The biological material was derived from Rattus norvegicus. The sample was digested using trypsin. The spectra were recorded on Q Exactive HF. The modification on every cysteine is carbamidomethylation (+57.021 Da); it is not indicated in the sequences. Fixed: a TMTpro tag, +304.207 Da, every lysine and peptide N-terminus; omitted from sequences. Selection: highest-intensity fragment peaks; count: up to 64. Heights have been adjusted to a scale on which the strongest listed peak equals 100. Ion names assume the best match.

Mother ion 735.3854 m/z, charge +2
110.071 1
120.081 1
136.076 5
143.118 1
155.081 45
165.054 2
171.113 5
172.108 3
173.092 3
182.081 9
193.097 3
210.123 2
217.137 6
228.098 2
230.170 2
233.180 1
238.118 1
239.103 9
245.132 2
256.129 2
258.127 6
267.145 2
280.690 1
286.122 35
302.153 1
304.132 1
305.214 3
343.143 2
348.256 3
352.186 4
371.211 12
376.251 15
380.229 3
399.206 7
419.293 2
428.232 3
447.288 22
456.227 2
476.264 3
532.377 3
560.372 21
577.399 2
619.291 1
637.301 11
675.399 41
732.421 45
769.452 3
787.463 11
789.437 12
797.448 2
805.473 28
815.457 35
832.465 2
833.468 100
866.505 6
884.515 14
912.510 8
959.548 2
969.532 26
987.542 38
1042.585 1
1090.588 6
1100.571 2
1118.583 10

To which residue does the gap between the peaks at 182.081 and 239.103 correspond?
A residue mass of 57.021, that of glycine (G), matches the observed gap of 57.022.

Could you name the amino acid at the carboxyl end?
Y = tyrosine.

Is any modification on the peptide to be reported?
No, nothing to report.

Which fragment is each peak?
ion	m/z
y1 +Y	182.081
y2 +G	239.103
y3 +I	352.186
y6 +PGM	637.301
b1 +A	376.251
b2 +A	447.288
b3 +L	560.372
b4 +D	675.399
b5 +G	732.421
b6 +T	833.468
b8 +PG	987.542
b9 +M	1118.583
b6-H2O	815.457
b7-H2O	912.510
b8-H2O	969.532
b9-H2O	1100.571
a1	348.256
a2	419.293
a3	532.377
a6	805.473
a8	959.548
a9	1090.588
int(IG-CO)	143.118
int(PG)	155.081
int(IG)	171.113
int(MI-CO)	217.137
int(GTP-H2O)	238.118
int(MI)	245.132
int(GTP)	256.129
int(PGM)	286.122
int(GMI)	302.153
int(PGMI)	399.206
int(PGMIG)	456.227
imm(Y)	136.076
intact tag	305.214

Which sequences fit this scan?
{"AALDGTPGMIGY": "near certain"}

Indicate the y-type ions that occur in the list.
y1, y2, y3 and y6.

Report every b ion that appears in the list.
b1, b2, b3, b4, b5, b6, b8 and b9.